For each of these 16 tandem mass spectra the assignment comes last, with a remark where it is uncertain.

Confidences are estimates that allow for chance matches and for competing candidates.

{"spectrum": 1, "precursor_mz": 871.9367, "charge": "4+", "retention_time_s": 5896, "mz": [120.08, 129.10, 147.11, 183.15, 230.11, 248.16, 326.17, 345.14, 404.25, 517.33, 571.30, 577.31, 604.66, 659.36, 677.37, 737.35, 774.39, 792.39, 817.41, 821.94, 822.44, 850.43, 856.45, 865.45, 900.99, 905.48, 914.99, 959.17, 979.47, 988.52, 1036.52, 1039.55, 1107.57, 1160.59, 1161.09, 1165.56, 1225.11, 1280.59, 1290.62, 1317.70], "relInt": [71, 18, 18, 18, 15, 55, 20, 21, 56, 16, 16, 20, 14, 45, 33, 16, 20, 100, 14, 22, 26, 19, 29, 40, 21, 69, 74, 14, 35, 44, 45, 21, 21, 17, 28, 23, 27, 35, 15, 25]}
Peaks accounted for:
* 147.11 = y1 +K
* 248.16 = y2 +T
* 404.25 = y4 +GV
* 517.33 = y5 +I
* 677.37 = y6 +C[Carbamidomethyl]
* 792.39 = y7 +D
* 905.48 = y8 +I
* 1036.52 = y9 +M
* 1165.56 = y10 +E
* 1280.59 = y11 +D
* 737.35 = b5
* 850.43 = b6 +L
* 979.47 = b7 +E
* 1107.57 = b8 +K
* 1317.70 = b10 +PI
* 659.36 = b10 2+
* 821.94 = b13 2+ +PID
* 865.45 = b14 2+ +S
* 577.31 = b14 3+
* 914.99 = b15 2+ +V
* 988.52 = b16 2+ +F
* 1160.59 = b19 2+ +TQD
* 1225.11 = b20 2+ +E
* 129.10 = y1-H2O
* 856.45 = b14-H2O 2+
* 822.44 = a6
* 230.11 = int(TQ)
* 326.17 = int(PID)
* 345.14 = int(TQD)
* 120.08 = Imm-F
* 1161.09 = b19 2+ M+1
Possible sequences: {"WAREH[Carbamidomethyl]LEKPIPIDSVFTQDEMIDC[Carbamidomethyl]IGVTK": "30%", "[Carbamidomethyl]-WAREHLEKPIPIDSVFTQDEMIDC[Carbamidomethyl]IGVTK": "30%", "WARE[Carbamidomethyl]HLEKPIPIDSVFTQDEMIDC[Carbamidomethyl]IGVTK": "10%"}
Positional isomers that this scan does not fully resolve.

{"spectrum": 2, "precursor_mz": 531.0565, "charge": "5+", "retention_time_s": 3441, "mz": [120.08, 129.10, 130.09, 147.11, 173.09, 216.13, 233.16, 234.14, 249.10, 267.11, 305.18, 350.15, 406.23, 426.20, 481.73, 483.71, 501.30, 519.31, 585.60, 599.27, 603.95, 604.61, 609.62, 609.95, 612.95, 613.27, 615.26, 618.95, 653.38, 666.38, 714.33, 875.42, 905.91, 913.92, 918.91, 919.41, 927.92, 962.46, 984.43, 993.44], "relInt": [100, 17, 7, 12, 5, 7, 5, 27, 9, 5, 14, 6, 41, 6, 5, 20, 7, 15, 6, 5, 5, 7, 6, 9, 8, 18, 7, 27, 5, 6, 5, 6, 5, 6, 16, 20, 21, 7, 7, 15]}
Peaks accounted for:
* 147.11 = y1 +K
* 234.14 = y2 +S
* 305.18 = y3 +A
* 406.23 = y4 +T
* 519.31 = y5 +I
* 666.38 = y6 +F
* 249.10 = b2 +[Glu->pyro-Glu]-EH
* 350.15 = b3 +T
* 615.26 = b5 +HQ
* 714.33 = b6 +V
* 426.20 = b7 2+ +H
* 483.71 = b8 2+ +D
* 927.92 = b16 2+
* 618.95 = b16 3+
* 993.44 = b17 2+ +M
* 129.10 = y1-H2O
* 130.09 = y1-NH3
* 216.13 = y2-H2O
* 501.30 = y5-H2O
* 918.91 = b16-H2O 2+
* 919.41 = b16-NH3 2+
* 984.43 = b17-H2O 2+
* 173.09 = int(TA)
* 120.08 = Imm-F
Possible sequences: {"[Glu->pyro-Glu]-EHTHQVHDMQLSRDGTMFITASK": "65%"}

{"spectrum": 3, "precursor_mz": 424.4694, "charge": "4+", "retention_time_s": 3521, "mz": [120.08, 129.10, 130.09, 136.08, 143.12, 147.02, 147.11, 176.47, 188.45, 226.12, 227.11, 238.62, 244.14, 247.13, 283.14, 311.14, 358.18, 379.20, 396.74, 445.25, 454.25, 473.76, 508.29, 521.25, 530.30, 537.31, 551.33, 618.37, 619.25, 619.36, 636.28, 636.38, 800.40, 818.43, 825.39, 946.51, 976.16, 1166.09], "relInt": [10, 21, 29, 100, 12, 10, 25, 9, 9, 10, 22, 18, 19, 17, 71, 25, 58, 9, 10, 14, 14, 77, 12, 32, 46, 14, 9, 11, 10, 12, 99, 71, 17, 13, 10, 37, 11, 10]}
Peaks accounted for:
* 147.11 = y1 +K
* 537.31 = y4 +RFS
* 636.38 = y5 +V
* 396.74 = y7 2+ +GV
* 445.25 = y8 2+ +N[Ammonia-loss]
* 946.51 = y9 +G
* 473.76 = y9 2+
* 530.30 = y10 2+ +L
* 244.14 = b2 +SR
* 358.18 = b3 +N
* 521.25 = b4 +Y
* 636.28 = b5 +D
* 129.10 = y1-H2O
* 130.09 = y1-NH3
* 618.37 = y5-H2O
* 619.36 = y5-NH3
* 227.11 = b2-NH3
* 619.25 = b5-NH3
* 311.14 = int(GN[Ammonia-loss]GV)
* 120.08 = Imm-F
* 136.08 = Imm-Y
Possible sequences: {"SRNYDLGN[Ammonia-loss]GVVRFSK": "75%"}

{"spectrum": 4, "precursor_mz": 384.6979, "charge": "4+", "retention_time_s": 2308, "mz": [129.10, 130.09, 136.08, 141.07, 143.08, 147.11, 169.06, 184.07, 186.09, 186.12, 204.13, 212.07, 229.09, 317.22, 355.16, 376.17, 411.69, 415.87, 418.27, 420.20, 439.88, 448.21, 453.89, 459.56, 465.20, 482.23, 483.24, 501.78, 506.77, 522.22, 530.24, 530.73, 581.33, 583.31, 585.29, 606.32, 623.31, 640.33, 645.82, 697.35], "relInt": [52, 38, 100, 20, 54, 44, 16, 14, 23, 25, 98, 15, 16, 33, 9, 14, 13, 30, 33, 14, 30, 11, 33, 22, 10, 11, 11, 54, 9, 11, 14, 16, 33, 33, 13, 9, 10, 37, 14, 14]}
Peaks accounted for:
* 147.11 = y1 +K
* 204.13 = y2 +G
* 317.22 = y3 +I
* 418.27 = y4 +T
* 581.33 = y5 +Y
* 501.78 = y9 2+
* 583.31 = y10 2+ +Y
* 640.33 = y11 2+ +N
* 697.35 = y12 2+ +N
* 143.08 = b2 +AA
* 129.10 = y1-H2O
* 130.09 = y1-NH3
* 186.12 = y2-H2O
* 186.09 = int(AN)
* 229.09 = int(NN)
* 136.08 = Imm-Y
Possible sequences: {"AANNYARGHYTIGK": "99%"}
Backbone bonds with an ion: 9 of 13

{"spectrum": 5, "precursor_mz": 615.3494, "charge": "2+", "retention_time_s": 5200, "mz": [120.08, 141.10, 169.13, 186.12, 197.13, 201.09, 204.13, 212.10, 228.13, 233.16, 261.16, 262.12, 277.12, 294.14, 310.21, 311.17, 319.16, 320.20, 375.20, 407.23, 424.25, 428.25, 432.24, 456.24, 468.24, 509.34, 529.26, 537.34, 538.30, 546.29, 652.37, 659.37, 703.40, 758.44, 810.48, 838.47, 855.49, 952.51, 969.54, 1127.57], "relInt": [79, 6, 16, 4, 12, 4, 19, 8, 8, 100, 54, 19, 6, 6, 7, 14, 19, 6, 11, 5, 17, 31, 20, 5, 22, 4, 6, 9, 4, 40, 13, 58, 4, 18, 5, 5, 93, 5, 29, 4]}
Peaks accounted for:
* 204.13 = y1 +K[Carbamidomethyl]
* 319.16 = y2 +D
* 432.24 = y3 +L
* 546.29 = y4 +N
* 659.37 = y5 +L
* 758.44 = y6 +V
* 855.49 = y7 +P
* 428.25 = y7 2+
* 969.54 = y8 +N
* 261.16 = b2 +LF
* 375.20 = b3 +N
* 186.12 = y1-H2O
* 529.26 = y4-NH3
* 838.47 = y7-NH3
* 952.51 = y8-NH3
* 233.16 = a2
* 169.13 = int(PV-CO)
* 197.13 = int(PV)
* 212.10 = int(NP)
* 228.13 = int(LN)
* 262.12 = int(FN)
* 310.21 = int(PVL)
* 311.17 = int(NPV)
* 424.25 = int(NPVL)
* 456.24 = int(LNLD)
* 537.34 = int(PVLNL)
* 652.37 = int(PVLNLD)
* 120.08 = Imm-F
Possible sequences: {"LFNPVLNLDK[Carbamidomethyl]": "75%"}

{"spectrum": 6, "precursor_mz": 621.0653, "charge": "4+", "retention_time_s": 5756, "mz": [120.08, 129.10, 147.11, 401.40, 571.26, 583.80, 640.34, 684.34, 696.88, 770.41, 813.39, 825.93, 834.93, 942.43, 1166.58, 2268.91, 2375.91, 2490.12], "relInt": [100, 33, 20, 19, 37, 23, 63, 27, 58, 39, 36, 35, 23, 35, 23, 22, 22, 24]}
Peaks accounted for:
* 147.11 = y1 +K
* 1166.58 = y10
* 583.80 = y10 2+
* 640.34 = y11 2+ +L
* 696.88 = y12 2+ +L
* 770.41 = y13 2+ +F
* 834.93 = y14 2+ +E
* 571.26 = b4
* 684.34 = b5 +L
* 813.39 = b6 +E
* 942.43 = b7 +E
* 129.10 = y1-H2O
* 825.93 = y14-H2O 2+
* 120.08 = Imm-F
Possible sequences: {"[Carbamidomethyl]-NRENLEEFLLSC[Carbamidomethyl]DRVTSLTK": "20%", "NRE[Carbamidomethyl]NLEEFLLSC[Carbamidomethyl]DRVTSLTK": "10%"}
Positional isomers that this scan does not fully resolve.

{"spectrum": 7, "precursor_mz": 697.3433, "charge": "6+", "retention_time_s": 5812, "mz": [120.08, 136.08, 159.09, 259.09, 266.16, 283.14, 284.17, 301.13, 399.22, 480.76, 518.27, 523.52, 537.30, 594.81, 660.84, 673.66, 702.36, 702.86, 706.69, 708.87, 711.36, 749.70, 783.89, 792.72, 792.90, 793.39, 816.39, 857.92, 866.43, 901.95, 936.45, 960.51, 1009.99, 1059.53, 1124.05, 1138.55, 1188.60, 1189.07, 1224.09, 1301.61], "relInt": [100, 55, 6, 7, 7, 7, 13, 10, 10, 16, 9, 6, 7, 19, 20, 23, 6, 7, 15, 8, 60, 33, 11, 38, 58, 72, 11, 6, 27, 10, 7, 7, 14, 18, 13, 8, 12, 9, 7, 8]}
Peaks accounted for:
* 284.17 = y2 +HK
* 518.27 = y4 +SF
* 660.84 = y11 2+
* 711.36 = y12 2+ +T
* 792.90 = y13 2+ +Y
* 866.43 = y14 2+ +F
* 901.95 = y15 2+ +A
* 301.13 = b2 +YH
* 399.22 = b6 2+
* 960.51 = b7 +Y
* 480.76 = b7 2+
* 537.30 = b8 2+ +I
* 594.81 = b9 2+ +D
* 708.87 = b11 2+ +ID
* 1009.99 = b17 2+
* 673.66 = b17 3+
* 1059.53 = b18 2+ +V
* 706.69 = b18 3+
* 1124.05 = b19 2+ +E
* 749.70 = b19 3+
* 792.72 = b20 3+ +E
* 1224.09 = b21 2+ +A
* 816.39 = b21 3+
* 266.16 = y2-H2O
* 702.36 = y12-H2O 2+
* 783.89 = y13-H2O 2+
* 259.09 = int(EE)
* 120.08 = Imm-F
* 136.08 = Imm-Y
* 702.86 = y12-H2O 2+ M+1
* 793.39 = y13 2+ M+1
Possible sequences: {"YHQRVLYIDIDVHHGDGVEEAFYTTDRVMTVSFHK selected as M+1": "90%"}
Backbone bonds with an ion: 16 of 34

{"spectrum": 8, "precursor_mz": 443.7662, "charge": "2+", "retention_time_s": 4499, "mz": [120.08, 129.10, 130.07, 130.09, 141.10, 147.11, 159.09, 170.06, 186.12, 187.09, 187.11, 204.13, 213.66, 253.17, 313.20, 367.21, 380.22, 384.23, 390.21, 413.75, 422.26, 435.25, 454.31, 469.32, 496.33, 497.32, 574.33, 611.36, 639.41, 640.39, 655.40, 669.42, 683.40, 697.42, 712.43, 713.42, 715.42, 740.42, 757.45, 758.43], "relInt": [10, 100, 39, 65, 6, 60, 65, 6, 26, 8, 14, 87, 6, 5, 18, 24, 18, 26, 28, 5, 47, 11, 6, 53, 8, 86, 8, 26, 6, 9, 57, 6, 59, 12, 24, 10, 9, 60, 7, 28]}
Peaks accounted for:
* 147.11 = y1 +K
* 204.13 = y2 +G
* 390.21 = y3 +W
* 574.33 = y5 +AI
* 313.20 = b2 +[Carbamyl]-LR
* 384.23 = b3 +A
* 497.32 = b4 +I
* 683.40 = b5 +W
* 740.42 = b6 +G
* 130.09 = y1-NH3
* 186.12 = y2-H2O
* 187.11 = y2-NH3
* 367.21 = b3-NH3
* 129.10 = a1
* 469.32 = a4
* 655.40 = a5
* 712.43 = a6
* 435.25 = parent-NH3 2+
* 159.09 = Imm-W
Possible sequences: {"[Carbamyl]-LRAIWGK": "90%"}
Backbone bonds with an ion: 5 of 6

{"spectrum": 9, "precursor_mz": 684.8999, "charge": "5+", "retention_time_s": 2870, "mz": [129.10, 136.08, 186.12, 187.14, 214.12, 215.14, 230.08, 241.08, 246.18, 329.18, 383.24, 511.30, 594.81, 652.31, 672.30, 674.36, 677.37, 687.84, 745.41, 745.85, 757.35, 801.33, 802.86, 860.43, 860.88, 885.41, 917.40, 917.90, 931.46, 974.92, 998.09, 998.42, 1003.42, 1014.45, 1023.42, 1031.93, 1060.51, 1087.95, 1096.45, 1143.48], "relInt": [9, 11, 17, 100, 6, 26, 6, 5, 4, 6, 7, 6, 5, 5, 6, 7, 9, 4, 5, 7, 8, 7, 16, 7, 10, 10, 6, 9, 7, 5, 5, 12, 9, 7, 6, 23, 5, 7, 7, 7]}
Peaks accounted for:
* 246.18 = y2 +VK
* 383.24 = y3 +H
* 511.30 = y4 +Q
* 674.36 = y5 +Y
* 745.41 = y6 +A
* 860.43 = y7 +D
* 931.46 = y8 +A
* 1060.51 = y9 +E
* 594.81 = y10 2+ +K
* 652.31 = y11 2+ +D
* 687.84 = y12 2+ +A
* 802.86 = y14 2+ +DD
* 917.40 = y16 2+ +ND
* 974.92 = y17 2+ +D
* 1003.42 = y18 2+ +G
* 1031.93 = y19 2+ +G
* 1096.45 = y20 2+ +E
* 998.09 = y26 3+
* 215.14 = b2 +TL
* 329.18 = b3 +N
* 1023.42 = b18 2+
* 129.10 = y1-H2O
* 1087.95 = y20-NH3 2+
* 187.14 = a2
* 186.12 = int(NV-CO)
* 214.12 = int(NV)
* 230.08 = int(DN)
* 136.08 = Imm-Y
* 917.90 = y16 2+ M+1
* 998.42 = y26 3+ M+1
Possible sequences: {"TLNVEREEQEEGGDNDDDADKEADAYQHVK selected as M+1": "95%"}
Backbone bonds with an ion: 20 of 29

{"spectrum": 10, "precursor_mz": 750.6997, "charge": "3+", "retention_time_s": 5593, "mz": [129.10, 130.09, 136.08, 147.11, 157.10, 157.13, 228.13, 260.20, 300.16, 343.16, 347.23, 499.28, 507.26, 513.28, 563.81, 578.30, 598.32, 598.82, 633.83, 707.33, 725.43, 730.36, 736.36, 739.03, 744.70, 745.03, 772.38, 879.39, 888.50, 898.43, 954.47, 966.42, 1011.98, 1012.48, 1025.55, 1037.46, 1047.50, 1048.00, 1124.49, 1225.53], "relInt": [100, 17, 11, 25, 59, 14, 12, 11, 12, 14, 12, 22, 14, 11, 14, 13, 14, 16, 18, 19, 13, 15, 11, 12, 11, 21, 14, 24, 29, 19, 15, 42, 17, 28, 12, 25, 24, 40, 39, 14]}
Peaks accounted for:
* 147.11 = y1 +K
* 260.20 = y2 +L
* 347.23 = y3 +S
* 507.26 = y4 +C[Carbamidomethyl]
* 578.30 = y5 +A
* 707.33 = y6 +E
* 879.39 = y8 +GD
* 966.42 = y9 +S
* 1037.46 = y10 +A
* 1124.49 = y11 +S
* 1225.53 = y12 +T
* 954.47 = y17 2+
* 1011.98 = y18 2+ +D
* 1047.50 = y19 2+ +A
* 157.10 = b1 +[Carbamyl]-L
* 228.13 = b2 +A
* 343.16 = b3 +D
* 725.43 = b6 +LLR
* 888.50 = b7 +Y
* 1025.55 = b8 +H
* 513.28 = b8 2+
* 563.81 = b9 2+ +T
* 772.38 = b14 2+
* 130.09 = y1-NH3
* 598.32 = b10-H2O 2+
* 633.83 = b11-H2O 2+
* 129.10 = a1
* 744.70 = parent-H2O 3+
* 300.16 = int(ADL)
* 136.08 = Imm-Y
* 598.82 = b10-H2O 2+ M+1
* 745.03 = parent-H2O 3+ M+1
* 1012.48 = y18 2+ M+1
* 1048.00 = y19 2+ M+1
Possible sequences: {"[Carbamyl]-LADLLRYHTSASGDEAC[Carbamidomethyl]SLK": "90%"}
Backbone bonds with an ion: 16 of 19

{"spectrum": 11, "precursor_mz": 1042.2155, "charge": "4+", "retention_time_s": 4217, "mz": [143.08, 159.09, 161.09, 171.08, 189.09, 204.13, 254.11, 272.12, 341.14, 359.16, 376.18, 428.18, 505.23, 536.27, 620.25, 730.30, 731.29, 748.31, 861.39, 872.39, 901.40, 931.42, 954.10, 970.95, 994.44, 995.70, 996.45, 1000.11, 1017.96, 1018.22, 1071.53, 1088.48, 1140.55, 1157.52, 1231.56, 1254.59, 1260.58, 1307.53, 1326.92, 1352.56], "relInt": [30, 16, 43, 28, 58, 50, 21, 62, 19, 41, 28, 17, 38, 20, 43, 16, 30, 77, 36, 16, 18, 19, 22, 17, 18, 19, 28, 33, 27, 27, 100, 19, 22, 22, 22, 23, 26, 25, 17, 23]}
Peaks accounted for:
* 204.13 = y2 +GK
* 376.18 = y4 +GD
* 505.23 = y5 +E
* 620.25 = y6 +D
* 748.31 = y7 +Q
* 861.39 = y8 +I
* 1071.53 = y10 +PL
* 536.27 = y10 2+
* 1352.56 = y12 +NS[Phospho]
* 189.09 = b2 +ST
* 1307.53 = b13
* 996.45 = b19 2+
* 1088.48 = b21 2+ +PS
* 730.30 = y7-H2O
* 731.29 = y7-NH3
* 1140.55 = y11-H3PO4
* 1254.59 = y12-H3PO4
* 171.08 = b2-H2O
* 272.12 = b3-H2O
* 359.16 = b4-H2O
* 161.09 = a2
* 159.09 = Imm-W
Possible sequences: {"STTSSTTSSQHSDSRQLAEPSHWDSLNS[Phospho]PLIQDEGDGK": "80%"}

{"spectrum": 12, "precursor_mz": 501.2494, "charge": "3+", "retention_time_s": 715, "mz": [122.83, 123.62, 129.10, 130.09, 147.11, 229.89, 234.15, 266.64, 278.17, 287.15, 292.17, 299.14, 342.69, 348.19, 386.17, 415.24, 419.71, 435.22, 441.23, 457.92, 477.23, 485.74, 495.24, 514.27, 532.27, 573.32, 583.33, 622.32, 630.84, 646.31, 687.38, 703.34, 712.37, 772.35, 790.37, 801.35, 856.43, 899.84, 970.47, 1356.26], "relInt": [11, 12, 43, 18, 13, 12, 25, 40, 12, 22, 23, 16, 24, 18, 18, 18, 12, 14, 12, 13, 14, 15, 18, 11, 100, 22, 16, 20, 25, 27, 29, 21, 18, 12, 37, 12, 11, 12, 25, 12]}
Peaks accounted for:
* 147.11 = y1 +K
* 234.15 = y2 +S
* 348.19 = y3 +N
* 435.22 = y4 +S
* 532.27 = y5 +P
* 266.64 = y5 2+
* 646.31 = y6 +N
* 703.34 = y7 +G
* 790.37 = y8 +S
* 287.15 = b2 +[Carbamyl]-SR
* 415.24 = b3 +K
* 583.33 = b5 +PA
* 292.17 = b5 2+
* 712.37 = b6 +E
* 856.43 = b8 +SG
* 970.47 = b9 +N
* 485.74 = b9 2+
* 129.10 = y1-H2O
* 130.09 = y1-NH3
* 514.27 = y5-H2O
* 772.35 = y8-H2O
* 419.71 = b8-H2O 2+
* 477.23 = b9-NH3 2+
* 495.24 = parent-H2O 3+
* 299.14 = int(NPS)
* 386.17 = int(PSNS)
Possible sequences: {"[Carbamyl]-SRKPAESGNPSNSK": "90%"}
Backbone bonds with an ion: 11 of 13

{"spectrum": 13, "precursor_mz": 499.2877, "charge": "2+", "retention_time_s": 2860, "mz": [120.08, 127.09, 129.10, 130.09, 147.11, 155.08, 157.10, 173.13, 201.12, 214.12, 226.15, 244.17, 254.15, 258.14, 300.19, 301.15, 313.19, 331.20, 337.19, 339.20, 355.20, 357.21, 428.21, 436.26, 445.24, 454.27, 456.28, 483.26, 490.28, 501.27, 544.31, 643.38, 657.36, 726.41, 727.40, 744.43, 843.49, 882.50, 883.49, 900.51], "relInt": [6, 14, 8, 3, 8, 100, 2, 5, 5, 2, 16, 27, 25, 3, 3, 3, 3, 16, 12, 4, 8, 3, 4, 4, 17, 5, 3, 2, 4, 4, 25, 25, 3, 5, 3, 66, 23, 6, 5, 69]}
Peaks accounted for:
* 147.11 = y1 +K
* 244.17 = y2 +P
* 331.20 = y3 +S
* 445.24 = y4 +N
* 544.31 = y5 +V
* 643.38 = y6 +V
* 744.43 = y7 +T
* 843.49 = y8 +V
* 900.51 = y9 +G
* 155.08 = b2 +PG
* 254.15 = b3 +V
* 355.20 = b4 +T
* 454.27 = b5 +V
* 129.10 = y1-H2O
* 130.09 = y1-NH3
* 313.19 = y3-H2O
* 428.21 = y4-NH3
* 726.41 = y7-H2O
* 727.40 = y7-NH3
* 882.50 = y9-H2O
* 883.49 = y9-NH3
* 337.19 = b4-H2O
* 436.26 = b5-H2O
* 127.09 = a2
* 226.15 = a3
* 490.28 = parent-H2O 2+
* 157.10 = int(GV)
* 173.13 = int(VT-CO)
* 201.12 = int(VT)
* 214.12 = int(VN)
* 258.14 = int(GVT)
* 300.19 = int(VTV)
* 301.15 = int(VNS)
* 357.21 = int(GVTV)
Possible sequences: {"PGVTVVNSPK": "99%"}
Backbone bonds with an ion: 9 of 9

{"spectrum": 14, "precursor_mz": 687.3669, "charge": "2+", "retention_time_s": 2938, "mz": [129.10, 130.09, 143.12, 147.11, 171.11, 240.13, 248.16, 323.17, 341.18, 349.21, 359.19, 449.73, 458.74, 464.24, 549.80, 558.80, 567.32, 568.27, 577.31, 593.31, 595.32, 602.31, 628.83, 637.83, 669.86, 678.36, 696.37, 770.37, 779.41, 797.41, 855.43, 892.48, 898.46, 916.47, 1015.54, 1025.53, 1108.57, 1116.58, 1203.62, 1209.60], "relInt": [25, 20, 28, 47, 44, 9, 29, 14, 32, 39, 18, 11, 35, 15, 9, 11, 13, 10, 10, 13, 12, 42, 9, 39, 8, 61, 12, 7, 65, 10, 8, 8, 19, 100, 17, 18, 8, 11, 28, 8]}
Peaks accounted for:
* 147.11 = y1 +K
* 248.16 = y2 +T
* 349.21 = y3 +T
* 464.24 = y4 +D
* 577.31 = y5 +I
* 678.36 = y6 +T
* 779.41 = y7 +T
* 916.47 = y8 +H
* 458.74 = y8 2+
* 1015.54 = y9 +V
* 1116.58 = y10 +T
* 558.80 = y10 2+
* 1203.62 = y11 +S
* 602.31 = y11 2+
* 637.83 = y12 2+ +A
* 171.11 = b2 +VA
* 359.19 = b4 +ST
* 595.32 = b6 +VH
* 696.37 = b7 +T
* 797.41 = b8 +T
* 1025.53 = b10 +ID
* 129.10 = y1-H2O
* 130.09 = y1-NH3
* 898.46 = y8-H2O
* 449.73 = y8-H2O 2+
* 549.80 = y10-H2O 2+
* 593.31 = y11-H2O 2+
* 628.83 = y12-H2O 2+
* 240.13 = b3-H2O
* 341.18 = b4-H2O
* 892.48 = b9-H2O
* 1108.57 = b11-H2O
* 1209.60 = b12-H2O
* 143.12 = a2
* 567.32 = a6
Possible sequences: {"VASTVHTTIDTTK": "99%"}
Backbone bonds with an ion: 12 of 12

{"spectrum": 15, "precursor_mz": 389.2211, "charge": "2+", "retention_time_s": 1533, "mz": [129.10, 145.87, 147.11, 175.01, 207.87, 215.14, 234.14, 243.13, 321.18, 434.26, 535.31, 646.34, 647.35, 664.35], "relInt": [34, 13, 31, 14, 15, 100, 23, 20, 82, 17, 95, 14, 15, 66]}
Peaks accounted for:
* 147.11 = y1 +K
* 234.14 = y2 +S
* 321.18 = y3 +S
* 434.26 = y4 +L
* 535.31 = y5 +T
* 664.35 = y6 +E
* 243.13 = b2 +LE
* 129.10 = y1-H2O
* 646.34 = y6-H2O
* 215.14 = a2
Possible sequences: {"LETLSSK": "99%"}
Backbone bonds with an ion: 6 of 6

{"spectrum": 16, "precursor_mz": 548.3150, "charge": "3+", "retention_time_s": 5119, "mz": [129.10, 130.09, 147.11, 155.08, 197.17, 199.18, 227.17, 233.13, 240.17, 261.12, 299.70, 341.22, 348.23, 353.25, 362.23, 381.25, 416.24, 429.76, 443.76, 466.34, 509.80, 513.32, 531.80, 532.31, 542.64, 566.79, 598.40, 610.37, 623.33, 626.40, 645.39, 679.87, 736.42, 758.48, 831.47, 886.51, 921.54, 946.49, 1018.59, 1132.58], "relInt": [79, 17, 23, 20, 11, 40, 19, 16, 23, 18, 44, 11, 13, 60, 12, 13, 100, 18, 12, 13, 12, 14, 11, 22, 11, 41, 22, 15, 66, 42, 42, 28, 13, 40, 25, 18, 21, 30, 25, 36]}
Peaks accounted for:
* 147.11 = y1 +K
* 831.47 = y7
* 416.24 = y7 2+
* 946.49 = y8 +D
* 1132.58 = y9 +W
* 566.79 = y9 2+
* 623.33 = y10 2+ +I
* 679.87 = y11 2+ +I
* 736.42 = y12 2+ +L
* 129.10 = y1-H2O
* 130.09 = y1-NH3
* 381.25 = b3-NH3
* 542.64 = parent-NH3 3+
Possible sequences: {"[Carbamyl]-KLIIWDIRTGQEK": "80%", "K[Carbamyl]LIIWDIRTGQEK": "10%"}
Positional isomers that this scan does not fully resolve.

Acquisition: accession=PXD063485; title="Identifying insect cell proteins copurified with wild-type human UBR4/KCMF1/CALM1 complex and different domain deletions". Derived from Trichoplusia ni. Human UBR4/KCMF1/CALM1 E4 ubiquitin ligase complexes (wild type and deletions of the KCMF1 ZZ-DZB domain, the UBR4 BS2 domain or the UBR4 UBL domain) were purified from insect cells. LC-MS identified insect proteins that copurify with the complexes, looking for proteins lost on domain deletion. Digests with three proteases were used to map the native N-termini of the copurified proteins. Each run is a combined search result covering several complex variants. The protease used was trypsin. Peptides were fragmented with HCD and the spectra were recorded on Orbitrap Exploris 480.